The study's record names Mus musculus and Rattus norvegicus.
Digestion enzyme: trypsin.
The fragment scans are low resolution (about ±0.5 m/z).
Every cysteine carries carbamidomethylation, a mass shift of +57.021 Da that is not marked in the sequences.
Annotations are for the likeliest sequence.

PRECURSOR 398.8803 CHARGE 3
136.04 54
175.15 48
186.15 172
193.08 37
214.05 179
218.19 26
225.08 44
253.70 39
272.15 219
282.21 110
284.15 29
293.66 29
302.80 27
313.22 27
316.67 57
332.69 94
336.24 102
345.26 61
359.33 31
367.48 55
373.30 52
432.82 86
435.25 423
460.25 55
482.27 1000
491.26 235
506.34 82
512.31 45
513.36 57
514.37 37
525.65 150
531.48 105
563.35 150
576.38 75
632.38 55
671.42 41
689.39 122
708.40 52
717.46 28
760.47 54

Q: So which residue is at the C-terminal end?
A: That is arginine (R).

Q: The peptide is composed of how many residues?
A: The peptide is 11 residues long.

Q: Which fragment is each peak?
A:
- 175.15: y1
- 272.15: y2
- 435.25: y3
- 218.19: y3++
- 506.34: y4
- 253.70: y4++
- 563.35: y5
- 282.21: y5++
- 332.69: y6++
- 491.26: y9++
- 214.05: b2
- 313.22: b3
- 460.25: b4
- 632.38: b6
- 316.67: b6++
- 689.39: b7
- 345.26: b7++
- 760.47: b8
- 432.82: y8-H2O++
- 482.27: y9-H2O++
- 513.36: b5-H2O
- 671.42: b7-H2O
- 336.24: b7-H2O++
- 186.15: a2
- 136.04: immonium Y

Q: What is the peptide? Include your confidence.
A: NVVFATGAYPR
Estimated probability: 0.99
Close rivals: none found